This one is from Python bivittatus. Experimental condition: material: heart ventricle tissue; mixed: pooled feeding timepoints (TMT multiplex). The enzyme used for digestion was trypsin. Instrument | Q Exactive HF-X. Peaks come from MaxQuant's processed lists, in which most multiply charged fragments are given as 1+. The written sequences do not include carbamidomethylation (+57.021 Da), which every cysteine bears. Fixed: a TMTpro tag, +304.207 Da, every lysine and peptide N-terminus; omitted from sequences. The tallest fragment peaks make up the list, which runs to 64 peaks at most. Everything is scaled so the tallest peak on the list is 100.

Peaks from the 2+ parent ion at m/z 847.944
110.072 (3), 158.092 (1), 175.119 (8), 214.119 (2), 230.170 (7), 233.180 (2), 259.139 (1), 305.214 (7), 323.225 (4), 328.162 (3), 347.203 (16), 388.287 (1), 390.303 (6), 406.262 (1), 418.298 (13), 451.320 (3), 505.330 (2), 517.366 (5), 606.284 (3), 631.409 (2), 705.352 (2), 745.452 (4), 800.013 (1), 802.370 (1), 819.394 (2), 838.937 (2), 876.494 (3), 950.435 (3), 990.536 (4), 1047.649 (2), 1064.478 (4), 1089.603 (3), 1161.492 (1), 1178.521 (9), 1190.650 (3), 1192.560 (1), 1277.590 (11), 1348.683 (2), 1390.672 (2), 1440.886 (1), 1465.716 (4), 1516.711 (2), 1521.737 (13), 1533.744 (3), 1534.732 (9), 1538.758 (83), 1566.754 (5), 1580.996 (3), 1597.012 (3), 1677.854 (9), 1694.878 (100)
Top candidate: LVNNMNVGSDATR [high]
Monoisotopic mass: 1693.8742 Da | Bonds covered: 9 of 12 | From protein: Collagen alpha-3(VI) chain isoform X1 (COL6A3, A0A9F5IM57) | Neutral mass: 1693.873 Da
Fragment ions:
m/z 175.119: y1
m/z 347.203: y3
m/z 606.284: y6
m/z 705.352: y7
m/z 819.394: y8
m/z 950.435: y9
m/z 1064.478: y10
m/z 1178.521: y11
m/z 1277.590: y12
m/z 418.298: b1
m/z 517.366: b2
m/z 631.409: b3
m/z 745.452: b4
m/z 876.494: b5
m/z 990.536: b6
m/z 1089.603: b7
m/z 1348.683: b10
m/z 158.092: y1-NH3
m/z 259.139: y2-NH3
m/z 802.370: y8-NH3
m/z 1161.492: y11-NH3
m/z 390.303: a1
m/z 838.937: precursor-H2O²⁺
m/z 1694.878: precursor
m/z 328.162: internal VNN
m/z 305.214: whole tag